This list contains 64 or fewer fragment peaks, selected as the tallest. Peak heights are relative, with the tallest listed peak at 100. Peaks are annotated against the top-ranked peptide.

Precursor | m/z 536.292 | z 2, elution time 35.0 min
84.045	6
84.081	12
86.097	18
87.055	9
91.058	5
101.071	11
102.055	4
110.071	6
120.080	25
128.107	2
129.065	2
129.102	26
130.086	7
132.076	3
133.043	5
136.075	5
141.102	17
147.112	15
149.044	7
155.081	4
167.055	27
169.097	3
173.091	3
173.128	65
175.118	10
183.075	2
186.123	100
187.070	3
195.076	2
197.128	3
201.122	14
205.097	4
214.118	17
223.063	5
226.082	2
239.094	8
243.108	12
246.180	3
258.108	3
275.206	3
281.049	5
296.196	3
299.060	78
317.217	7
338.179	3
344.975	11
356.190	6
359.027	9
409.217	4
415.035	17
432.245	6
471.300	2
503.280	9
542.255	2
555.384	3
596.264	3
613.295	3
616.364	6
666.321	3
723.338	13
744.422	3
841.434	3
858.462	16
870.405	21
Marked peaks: 147.11 (y1+ +K), 246.18 (y2+ +V), 317.22 (y3+ +A), 432.25 (y4+ +D), 503.28 (y5+ +A), 616.36 (y6+ +L), 744.42 (y7+ +Q), 858.46 (y8+ +N), 214.12 (b2+ +[+57.0215]-GV), 129.10 (y1-H2O+), 130.09 (y1-NH3+), 841.43 (y8-NH3+), 87.06 (a1+), 186.12 (a2+), 258.11 (internal ADA), 356.19 (internal NQL), 84.05 (imm(Q-NH3)), 84.08 (imm(K-NH3)), 86.10 (imm(L/I)), 101.07 (imm(Q))
Match: [+57.0215]-GVNQLADAVK (0.65) / other (0.35)
Measured neutral mass: 1070.569 Da

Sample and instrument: The sample was prepared from Nitrospira moscoviensis. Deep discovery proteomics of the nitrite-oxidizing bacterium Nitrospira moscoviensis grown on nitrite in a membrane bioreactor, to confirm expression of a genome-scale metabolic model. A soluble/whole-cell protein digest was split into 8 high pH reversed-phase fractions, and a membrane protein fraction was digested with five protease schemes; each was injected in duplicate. Sample details: run type: fraction series; strain: M-1; genome: NZ_CP011801.1; material: cells; medium: NOB mineral salts medium with nitrite; setting: membrane bioreactor, steady state; extract: soluble protein fraction, high pH reversed-phase fractionated; fraction: high pH fraction 3. Proteolytic enzyme: trypsin. Spectra were acquired on Q Exactive.